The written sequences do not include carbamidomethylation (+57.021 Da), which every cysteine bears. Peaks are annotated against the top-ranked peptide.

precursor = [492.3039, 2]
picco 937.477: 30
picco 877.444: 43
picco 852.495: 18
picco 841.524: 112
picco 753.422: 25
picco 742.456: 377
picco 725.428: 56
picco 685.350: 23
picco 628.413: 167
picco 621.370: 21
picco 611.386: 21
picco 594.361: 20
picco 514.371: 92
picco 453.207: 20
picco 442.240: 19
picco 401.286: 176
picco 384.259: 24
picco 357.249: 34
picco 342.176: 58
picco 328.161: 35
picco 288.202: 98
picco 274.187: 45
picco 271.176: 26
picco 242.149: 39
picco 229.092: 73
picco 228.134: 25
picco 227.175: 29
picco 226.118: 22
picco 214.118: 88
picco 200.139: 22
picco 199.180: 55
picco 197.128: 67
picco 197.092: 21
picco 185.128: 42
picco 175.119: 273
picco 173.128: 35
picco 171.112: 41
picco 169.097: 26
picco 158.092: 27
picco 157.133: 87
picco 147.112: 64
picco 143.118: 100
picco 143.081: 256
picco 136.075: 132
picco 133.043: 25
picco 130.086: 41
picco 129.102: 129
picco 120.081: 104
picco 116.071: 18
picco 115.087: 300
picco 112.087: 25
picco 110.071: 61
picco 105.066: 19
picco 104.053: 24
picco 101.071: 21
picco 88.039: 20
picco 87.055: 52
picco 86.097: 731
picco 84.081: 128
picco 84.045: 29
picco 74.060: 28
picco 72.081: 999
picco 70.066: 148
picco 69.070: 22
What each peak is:
175.119: y1 +R
288.202: y2 +I
401.286: y3 +L
514.371: y4 +I
628.413: y5 +N
742.456: y6 +N
841.524: y7 +V
143.081: b2 +AA
242.149: b3 +V
158.092: y1-NH3
271.176: y2-NH3
384.259: y3-NH3
611.386: y5-NH3
725.428: y6-NH3
453.207: b5-NH3
115.087: a2
143.118: int AV-CO
171.112: int AV
199.180: int IL-CO
200.139: int NI-CO
214.118: int VN
227.175: int IL
228.134: int NI
229.092: int NN
328.161: int VNN
342.176: int NNI
72.081: imm(V)
86.097: imm(L/I)
87.055: imm(N)
112.087: imm(R-NH3)
Sequence: AAVNNILIR (prob. 99%)
Mods: none
Calculated mass: 982.5924 Da
Mass error: +0.9 ppm
Source protein: histone acetyltransferase (PF3D7_0416400, C0H4A7)
Species: Plasmodium falciparum

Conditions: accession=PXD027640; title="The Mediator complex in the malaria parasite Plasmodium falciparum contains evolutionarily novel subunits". Sample species: Plasmodium falciparum 3D7. Co-immunoprecipitation of HA-tagged PfMed31 from P. falciparum 3D7 parasites; bound proteins analysed by LC-MS/MS on a Q Exactive. Proteins were proteolysed with trypsin. Instrument | Q Exactive.